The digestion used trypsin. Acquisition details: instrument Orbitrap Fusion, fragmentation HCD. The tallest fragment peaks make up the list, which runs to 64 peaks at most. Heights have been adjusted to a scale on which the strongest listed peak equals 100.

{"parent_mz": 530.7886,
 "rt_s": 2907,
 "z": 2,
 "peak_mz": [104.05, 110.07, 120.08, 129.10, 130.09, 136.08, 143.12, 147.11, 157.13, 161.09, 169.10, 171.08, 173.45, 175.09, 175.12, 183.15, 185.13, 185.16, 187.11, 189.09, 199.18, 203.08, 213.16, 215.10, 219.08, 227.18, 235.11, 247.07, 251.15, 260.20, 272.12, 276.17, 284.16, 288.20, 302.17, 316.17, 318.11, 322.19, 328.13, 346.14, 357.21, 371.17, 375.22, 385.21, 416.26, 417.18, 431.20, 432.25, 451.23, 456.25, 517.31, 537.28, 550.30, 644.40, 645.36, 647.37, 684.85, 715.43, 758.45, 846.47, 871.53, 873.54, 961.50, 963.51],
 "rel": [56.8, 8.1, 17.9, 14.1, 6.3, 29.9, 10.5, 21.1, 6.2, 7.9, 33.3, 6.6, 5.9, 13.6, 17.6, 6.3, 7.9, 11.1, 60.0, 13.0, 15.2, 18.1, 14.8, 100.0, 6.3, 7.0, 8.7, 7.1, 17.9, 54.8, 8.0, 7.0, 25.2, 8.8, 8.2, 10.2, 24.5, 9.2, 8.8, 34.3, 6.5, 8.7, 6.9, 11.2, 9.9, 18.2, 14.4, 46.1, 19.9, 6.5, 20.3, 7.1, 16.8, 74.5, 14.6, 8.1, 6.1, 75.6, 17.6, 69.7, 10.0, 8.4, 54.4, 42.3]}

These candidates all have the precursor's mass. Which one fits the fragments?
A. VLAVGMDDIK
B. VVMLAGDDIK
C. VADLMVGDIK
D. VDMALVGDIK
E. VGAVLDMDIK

D, peptide VDMALVGDIK. Ion matches (b and y): 5 for A, 4 for B, 5 for C, 11 for D and 4 for E.

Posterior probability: 0.99
Fragment ions:
104.05  Imm-M
129.10  y1-H2O
130.09  y1-NH3
147.11  y1
157.13  internal AL-CO
175.09  internal MA-CO
185.13  internal AL
185.16  internal LV-CO
187.11  a2
203.08  internal MA
213.16  internal LV
215.10  b2
219.08  internal DM-CO
247.07  internal DM
260.20  y2
272.12  internal VGD
316.17  internal MAL
318.11  internal DMA
328.13  b3-H2O
346.14  b3
357.21  y3-H2O
375.22  y3
385.21  internal LVGD
417.18  b4
431.20  internal DMAL
432.25  y4
644.40  y6
715.43  y7
846.47  y8
961.50  y9
Likely interfering peptide: STLLQQLTR, charge 2, m/z 530.31; its peaks: y1 175.12, b2 189.09, y2 276.17, b3 302.17, y4 517.31, y5 645.36, y6 758.45, y7 871.53